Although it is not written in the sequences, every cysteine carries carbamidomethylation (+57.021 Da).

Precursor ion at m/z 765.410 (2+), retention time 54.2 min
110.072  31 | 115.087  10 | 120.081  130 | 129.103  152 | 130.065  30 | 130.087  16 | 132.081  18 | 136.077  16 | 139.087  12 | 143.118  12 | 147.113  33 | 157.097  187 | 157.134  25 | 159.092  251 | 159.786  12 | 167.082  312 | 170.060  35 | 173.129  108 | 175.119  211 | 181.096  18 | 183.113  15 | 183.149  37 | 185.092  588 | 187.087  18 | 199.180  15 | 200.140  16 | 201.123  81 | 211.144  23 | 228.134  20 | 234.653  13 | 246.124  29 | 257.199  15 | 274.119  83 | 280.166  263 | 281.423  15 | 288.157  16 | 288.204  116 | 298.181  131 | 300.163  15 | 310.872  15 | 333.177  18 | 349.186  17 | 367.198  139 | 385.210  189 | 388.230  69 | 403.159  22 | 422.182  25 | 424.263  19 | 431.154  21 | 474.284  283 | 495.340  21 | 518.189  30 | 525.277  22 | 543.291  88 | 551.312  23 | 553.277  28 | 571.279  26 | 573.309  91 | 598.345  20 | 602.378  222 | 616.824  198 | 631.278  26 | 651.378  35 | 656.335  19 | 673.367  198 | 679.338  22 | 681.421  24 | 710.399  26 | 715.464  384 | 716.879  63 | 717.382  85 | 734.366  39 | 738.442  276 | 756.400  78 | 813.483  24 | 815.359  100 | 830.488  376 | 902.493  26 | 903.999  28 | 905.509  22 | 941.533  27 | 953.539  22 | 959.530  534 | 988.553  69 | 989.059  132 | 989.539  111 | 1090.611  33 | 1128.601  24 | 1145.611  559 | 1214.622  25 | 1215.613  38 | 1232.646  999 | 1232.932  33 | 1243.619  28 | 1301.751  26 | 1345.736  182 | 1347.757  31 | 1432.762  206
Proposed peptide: PSISWEDIKWLR
Confidence in the match: 0.99
Elemental formula: C72H108N18O19; Theoretical neutral mass: 1528.8038 Da; Explained intensity: 77%; Backbone bonds with an ion: 11 of 11; Species: Homo sapiens; Order not shown by the fragments: none
Marked peaks:
175.12  y1
288.20  y2
474.28  y3
602.38  y4
715.46  y5
830.49  y6
959.53  y7
1145.61  y8
573.31  y8++
1232.65  y9
616.82  y9++
1345.74  y10
673.37  y10++
1432.76  y11
716.88  y11++
185.09  b2
385.21  b4
815.36  b7
1214.62  y9-H2O
1215.61  y9-NH3
167.08  b2-H2O
280.17  b3-H2O
367.20  b4-H2O
553.28  b5-H2O
157.10  a2
756.40  p-H2O++
173.13  int(SI-CO)
183.11  int(SI-H2O)
201.12  int(SI)
246.12  int(SW-CO)
274.12  int(SW)
288.16  int(SIS)
403.16  int(SWE)
431.15  int(WED)
518.19  int(SWED)
543.29  int(DIKW)
159.09  imm(W)
717.38  y11++ 13C

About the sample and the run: Sampled organism(s): Homo sapiens. Tandem mass spectra were obtained by HCD.